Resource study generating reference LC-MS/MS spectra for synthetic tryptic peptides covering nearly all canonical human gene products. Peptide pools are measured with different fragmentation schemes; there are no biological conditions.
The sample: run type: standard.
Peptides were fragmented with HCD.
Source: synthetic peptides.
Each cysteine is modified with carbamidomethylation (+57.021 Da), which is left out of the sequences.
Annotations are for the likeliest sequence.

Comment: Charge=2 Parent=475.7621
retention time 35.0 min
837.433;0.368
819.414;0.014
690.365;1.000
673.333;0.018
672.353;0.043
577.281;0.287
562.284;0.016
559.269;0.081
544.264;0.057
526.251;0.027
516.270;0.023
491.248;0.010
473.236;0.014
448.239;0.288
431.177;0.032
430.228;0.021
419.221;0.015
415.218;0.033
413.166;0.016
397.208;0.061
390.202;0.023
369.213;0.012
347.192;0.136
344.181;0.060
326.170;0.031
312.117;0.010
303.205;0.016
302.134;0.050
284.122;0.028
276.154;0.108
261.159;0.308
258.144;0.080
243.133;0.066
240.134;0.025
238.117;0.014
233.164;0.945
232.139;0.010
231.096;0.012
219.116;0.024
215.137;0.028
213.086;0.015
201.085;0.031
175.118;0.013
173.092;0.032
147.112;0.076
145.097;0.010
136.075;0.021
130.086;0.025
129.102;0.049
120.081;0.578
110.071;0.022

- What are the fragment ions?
  y1 147.112, y2 276.154, y3 347.192, y4 448.239, y5 577.281, y6 690.365, y7 837.433, y7++ 419.221, b2 261.159, y1-H2O 129.102, y1-NH3 130.086, y2-H2O 258.144, y4-H2O 430.228, y5-H2O 559.269, y6-H2O 672.353, y6-NH3 673.333, a2 233.164, int. TA-CO 145.097, int. TA 173.092, int. AE 201.085, int. ET-H2O 213.086, int. LE-CO 215.137, int. ET 231.096, int. LE 243.133, int. ETA-H2O 284.122, int. ETA 302.134, int. LET-H2O 326.170, int. LET 344.181, int. FLE 390.202, int. LETA 415.218, int. ETAE 431.177, int. FLET 491.248, imm. F 120.081

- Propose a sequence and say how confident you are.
  LFLETAEK (very high)

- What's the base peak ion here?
  The signal at m/z 690.365 is annotated y6: the last 6 residues (LETAEK), charge 1+.

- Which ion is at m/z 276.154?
  For m/z 276.154, the assignment is y2: the last 2 residues (EK), charge 1+.

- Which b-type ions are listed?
  b2.